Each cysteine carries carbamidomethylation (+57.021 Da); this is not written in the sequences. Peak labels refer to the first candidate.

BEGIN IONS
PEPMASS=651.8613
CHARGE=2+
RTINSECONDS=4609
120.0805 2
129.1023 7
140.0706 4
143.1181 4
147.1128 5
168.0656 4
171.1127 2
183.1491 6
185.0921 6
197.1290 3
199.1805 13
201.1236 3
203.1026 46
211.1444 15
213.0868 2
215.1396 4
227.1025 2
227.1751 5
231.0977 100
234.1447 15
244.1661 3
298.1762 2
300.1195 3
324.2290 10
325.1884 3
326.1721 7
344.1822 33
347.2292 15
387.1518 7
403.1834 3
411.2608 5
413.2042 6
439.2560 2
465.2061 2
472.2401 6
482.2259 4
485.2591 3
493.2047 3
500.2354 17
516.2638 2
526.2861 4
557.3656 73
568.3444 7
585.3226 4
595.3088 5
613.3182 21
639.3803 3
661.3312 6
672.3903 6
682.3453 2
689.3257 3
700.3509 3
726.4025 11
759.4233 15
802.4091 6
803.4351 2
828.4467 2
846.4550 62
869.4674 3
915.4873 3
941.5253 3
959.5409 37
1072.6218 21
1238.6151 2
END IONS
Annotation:
- 147.1128: y1
- 234.1447: y2
- 347.2292: y3
- 557.3656: y5
- 672.3903: y6
- 759.4233: y7
- 846.4550: y8
- 959.5409: y9
- 1072.6218: y10
- 231.0977: b2
- 344.1822: b3
- 129.1023: y1-H2O
- 828.4467: y8-H2O
- 941.5253: y9-H2O
- 213.0868: b2-H2O
- 326.1721: b3-H2O
- 439.2560: b4-H2O
- 526.2861: b5-H2O
- 613.3182: b6-H2O
- 203.1026: a2
- 183.1491: PL-CO internal
- 199.1805: LL-CO internal
- 201.1236: LS internal
- 211.1444: PL internal
- 227.1751: LL internal
- 300.1195: SDP internal
- 324.2290: PLI internal
- 387.1518: SSDP internal
- 403.1834: LSSD internal
- 411.2608: PLIS internal
- 413.2042: SDPL internal
Top candidate: TELLSSDPLISK 99%
Formula: C57H99N13O21
Cleavages seen: 9 of 11
Order not shown by the fragments: T1-E2, P8-L9

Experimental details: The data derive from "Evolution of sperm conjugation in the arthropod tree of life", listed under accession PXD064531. Recorded for this sample: organism: Cuerna striata; material: spermatostyles (pooled from several males); extract: SDS-PAGE gel slice, in-gel tryptic digest; fraction: gel slice 3. Enzyme: trypsin. Mass spectrometer used: Orbitrap Fusion Lumos.